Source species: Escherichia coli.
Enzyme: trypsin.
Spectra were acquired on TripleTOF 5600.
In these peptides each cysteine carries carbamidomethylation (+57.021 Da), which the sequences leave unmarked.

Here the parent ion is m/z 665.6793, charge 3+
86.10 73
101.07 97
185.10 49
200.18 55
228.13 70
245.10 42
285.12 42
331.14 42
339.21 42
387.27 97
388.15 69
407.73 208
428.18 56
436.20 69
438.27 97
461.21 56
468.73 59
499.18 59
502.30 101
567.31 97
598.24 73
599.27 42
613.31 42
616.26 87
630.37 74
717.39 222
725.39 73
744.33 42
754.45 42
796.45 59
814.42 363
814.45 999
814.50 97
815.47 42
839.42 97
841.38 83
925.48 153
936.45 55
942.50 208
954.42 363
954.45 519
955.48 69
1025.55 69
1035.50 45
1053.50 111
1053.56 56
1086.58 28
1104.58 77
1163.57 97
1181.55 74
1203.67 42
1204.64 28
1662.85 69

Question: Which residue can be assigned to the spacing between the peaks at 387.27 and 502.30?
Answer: The match is aspartate (D): gap 115.03, residue mass 115.03.

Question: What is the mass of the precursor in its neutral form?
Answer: It is 1994.016 Da, since (m/z − 1.00728) × 3 gives that value.

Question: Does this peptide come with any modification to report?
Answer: No.

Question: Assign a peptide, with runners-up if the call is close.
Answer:
  LPQVEGTGGDVQPSQDLVR, high, 99%

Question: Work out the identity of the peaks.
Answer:
y3: 387.27
y4: 502.30
y6: 717.39
y7: 814.45
y7^2+: 407.73
y8: 942.50
b3: 339.21
b4: 438.27
b5: 567.31
b7: 725.39
b9: 839.42
b10: 954.45
y7-18: 796.45
y8-17: 925.48
b10-18: 936.45
b11-18: 1035.50
b12-18: 1163.57
int QV: 228.13
int PSQD: 428.18
imm(L/I): 86.10
imm(Q): 101.07

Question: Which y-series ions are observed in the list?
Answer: y3, y4, y6, y7 and y8.

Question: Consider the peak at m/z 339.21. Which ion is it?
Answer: m/z 339.21 is labelled b3, which refers to the first 3 residues (LPQ), charge 1+.

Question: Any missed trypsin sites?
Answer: Missed cleavages: none.

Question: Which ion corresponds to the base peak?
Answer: The peak at m/z 814.45 is the ion y7, which here means the last 7 residues (PSQDLVR), charge 1+.